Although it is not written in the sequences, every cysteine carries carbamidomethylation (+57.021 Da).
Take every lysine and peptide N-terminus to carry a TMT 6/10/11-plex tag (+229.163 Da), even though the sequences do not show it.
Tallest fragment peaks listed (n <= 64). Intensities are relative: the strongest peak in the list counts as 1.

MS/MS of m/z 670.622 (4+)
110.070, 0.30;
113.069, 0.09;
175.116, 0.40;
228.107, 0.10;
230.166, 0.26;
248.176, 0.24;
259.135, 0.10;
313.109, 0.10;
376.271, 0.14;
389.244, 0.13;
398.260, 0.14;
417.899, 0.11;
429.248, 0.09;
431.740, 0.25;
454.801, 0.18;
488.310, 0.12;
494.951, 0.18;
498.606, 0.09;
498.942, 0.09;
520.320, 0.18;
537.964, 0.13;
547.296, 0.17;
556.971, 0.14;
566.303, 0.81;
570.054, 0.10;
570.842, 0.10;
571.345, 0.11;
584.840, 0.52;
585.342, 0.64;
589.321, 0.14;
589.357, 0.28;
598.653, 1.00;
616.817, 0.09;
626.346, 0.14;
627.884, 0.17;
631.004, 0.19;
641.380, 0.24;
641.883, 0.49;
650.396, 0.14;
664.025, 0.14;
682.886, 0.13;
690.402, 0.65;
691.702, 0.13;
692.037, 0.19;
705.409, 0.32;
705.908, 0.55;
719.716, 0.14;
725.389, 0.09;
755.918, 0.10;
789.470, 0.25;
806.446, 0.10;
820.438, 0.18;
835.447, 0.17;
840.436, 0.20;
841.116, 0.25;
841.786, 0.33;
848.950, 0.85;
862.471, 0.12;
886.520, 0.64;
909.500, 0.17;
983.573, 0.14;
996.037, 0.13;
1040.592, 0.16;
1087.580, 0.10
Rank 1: KCDLHRLEEGPPVTTVLTR, probability 99%
Modifications: only the fixed ones
Chemical formula: C111[13C]8H201N31[15N]2O34S
Calculated monoisotopic mass: 2678.4944 Da
Bonds covered: 11 of 18
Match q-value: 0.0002
Order taken from the database: K1-D3, L4-E8, L17-T18
Assigned peaks: 598.653 = b11+++ | 848.950 = b10++ | 566.303 = b10+++ | 690.402 = y6 | 886.520 = y8 | 175.116 = y1 | 110.070 = immonium H | 589.357 = y5 | 230.166 = whole tag | 431.740 = b3++ | 789.470 = y7 | 840.436 = b10-NH3++ | 631.004 = b12+++ | 820.438 = b9++ | 547.296 = b9+++ | 909.500 = y16++ | 1040.592 = y10 | 626.346 = b6-NH3++ | 983.573 = y9 | 664.025 = b13+++ | 389.244 = y3 | 682.886 = b7-NH3++ | 862.471 = b3 | 488.310 = y4 | 571.345 = y5-H2O | 755.918 = b8++ | 1087.580 = b15-H2O++ | 259.135 = y2-NH3

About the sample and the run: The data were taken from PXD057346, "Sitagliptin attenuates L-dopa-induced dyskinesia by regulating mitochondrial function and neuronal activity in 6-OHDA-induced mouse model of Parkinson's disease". Taxonomy: Mus musculus. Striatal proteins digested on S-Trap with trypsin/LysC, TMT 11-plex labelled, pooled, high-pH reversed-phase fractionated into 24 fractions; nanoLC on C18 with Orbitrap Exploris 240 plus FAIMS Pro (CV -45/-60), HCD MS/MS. Conditions of this sample: run type: fraction series; material: striatum; mixed conditions: vehicle + L-dopa and sitagliptin + L-dopa; fraction: fraction 07. Cleavage enzyme: trypsin. Measured on Orbitrap Exploris 240 (HCD).